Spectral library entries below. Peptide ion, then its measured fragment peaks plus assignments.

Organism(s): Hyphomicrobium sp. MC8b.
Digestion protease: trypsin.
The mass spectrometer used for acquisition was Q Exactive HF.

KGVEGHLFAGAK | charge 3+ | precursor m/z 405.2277
1) (84.081,100) (imm. K-NH3)
2) (86.097,25) (imm. L/I)
3) (102.055,3) (imm. E)
4) (110.072,39) (imm. H)
5) (120.081,19) (imm. F)
6) (129.102,62) (y1-H2O)
7) (130.086,22) (y1-NH3)
8) (136.076,31)
9) (147.113,18) (y1)
10) (157.097,4) (GV internal)
11) (167.093,2) (GH-CO internal)
12) (169.097,3) (b2-NH3)
13) (178.086,2)
14) (186.123,2) (b2)
15) (195.088,3) (GH internal)
16) (204.134,8)
17) (212.482,9)
18) (218.149,3) (y2)
19) (219.113,2) (FA internal)
20) (223.107,3)
21) (275.171,17) (y3)
22) (276.134,9) (FAG internal)
23) (282.150,8)
24) (290.663,4)
25) (296.147,3) (b6-NH3^2)
26) (304.661,2) (b6^2)
27) (324.130,2) (EGH internal)
28) (346.207,9) (y4)
29) (452.221,2)
30) (454.231,2) (b5-NH3)
31) (471.257,2) (b5)
32) (480.224,3)
33) (493.276,12) (y5)
34) (590.302,2) (b6-H2O)
35) (591.286,7) (b6-NH3)
36) (606.357,7) (y6)
37) (608.317,14) (b6)
38) (647.376,2)
39) (721.396,3) (b7)
40) (929.478,2) (y9)
Reliability: 99%